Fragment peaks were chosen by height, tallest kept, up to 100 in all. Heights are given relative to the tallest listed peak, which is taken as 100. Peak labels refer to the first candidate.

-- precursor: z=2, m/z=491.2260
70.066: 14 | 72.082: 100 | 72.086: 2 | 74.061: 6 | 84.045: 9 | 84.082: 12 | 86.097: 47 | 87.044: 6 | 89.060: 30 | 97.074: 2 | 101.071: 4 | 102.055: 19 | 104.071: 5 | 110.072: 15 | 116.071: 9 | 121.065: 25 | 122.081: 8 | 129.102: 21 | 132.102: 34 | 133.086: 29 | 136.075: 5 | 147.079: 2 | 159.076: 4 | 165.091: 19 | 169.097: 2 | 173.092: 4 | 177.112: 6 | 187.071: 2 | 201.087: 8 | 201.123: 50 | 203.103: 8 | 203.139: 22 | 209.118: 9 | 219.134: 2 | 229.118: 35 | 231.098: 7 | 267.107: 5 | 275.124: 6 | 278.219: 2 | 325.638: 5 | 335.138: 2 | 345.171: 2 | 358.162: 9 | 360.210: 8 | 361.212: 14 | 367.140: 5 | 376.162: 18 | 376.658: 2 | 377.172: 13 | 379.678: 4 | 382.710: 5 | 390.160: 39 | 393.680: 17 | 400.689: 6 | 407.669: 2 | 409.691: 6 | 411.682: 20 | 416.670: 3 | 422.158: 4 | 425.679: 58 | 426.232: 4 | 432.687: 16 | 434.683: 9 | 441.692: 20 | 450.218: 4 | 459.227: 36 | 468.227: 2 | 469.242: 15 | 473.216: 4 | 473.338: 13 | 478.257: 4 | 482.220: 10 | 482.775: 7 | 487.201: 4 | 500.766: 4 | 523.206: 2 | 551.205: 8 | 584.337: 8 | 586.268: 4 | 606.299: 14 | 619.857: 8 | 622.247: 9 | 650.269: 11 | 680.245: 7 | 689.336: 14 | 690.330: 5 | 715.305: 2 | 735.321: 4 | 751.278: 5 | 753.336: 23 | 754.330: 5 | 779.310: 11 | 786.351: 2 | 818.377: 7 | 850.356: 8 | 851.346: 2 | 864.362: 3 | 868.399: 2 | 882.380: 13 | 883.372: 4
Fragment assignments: 132.102 y1 | 203.139 y2 | 469.242 y4 | 606.299 y5 | 753.336 y6 | 377.172 y6^2+ | 882.380 y7 | 441.692 y7^2+ | 229.118 b2 | 650.269 b5 | 325.638 b5^2+ | 779.310 b6 | 390.160 b6^2+ | 850.356 b7 | 425.679 b7^2+ | 689.336 y6-CH4SO | 735.321 y6-H2O | 345.171 y6-CH4SO^2+ | 818.377 y7-CH4SO | 864.362 y7-H2O | 409.691 y7-CH4SO^2+ | 432.687 y7-H2O^2+ | 786.351 b7-CH4SO | 416.670 b7-H2O^2+ | 201.123 a2 | 459.227 p-CH4SO^2+ | 482.220 p-H2O^2+ | 173.092 EA-CO internal | 201.087 EA internal | 267.107 HE internal | 275.124 HH internal | 422.158 M(+15.99)HH internal | 551.205 EM(+15.99)HH internal | 72.082 V immonium | 84.045 E-H2O immonium | 86.097 L/I immonium | 102.055 E immonium | 110.072 H immonium
Proposed peptide: VEM(+15.99)HHEAL (secure, 99%)
Mods: oxidation on M3; Molecular formula: C41H64N12O14S; Precursor mass error: -1.1 ppm; Intensity explained: 60%; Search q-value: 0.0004; Measured neutral mass: 980.437 Da; Residues the ladder does not order: none

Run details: organism=Homo sapiens. The study asks how the aminopeptidase ERAP2 shapes the peptide repertoire presented by HLA-B*40:02, an MHC class I allele linked to ankylosing spondylitis. HLA-B*40:02-bound peptides from wild-type and CRISPR ERAP2-knockout C1R-B*40:02 transfectant cells were compared by label-free quantitative LC-MS/MS, with three independent preparations per cell line. Recorded for this sample: strain: HMy2.C1R transfected with HLA-B*40:02; material: B lymphoblastoid cells; extract: HLA class I-bound peptides (W6/32 immunoaffinity, acid elution). The spectra come from peptides that were not subjected to protease digestion. Recorded with HCD fragmentation (instrument: Q Exactive).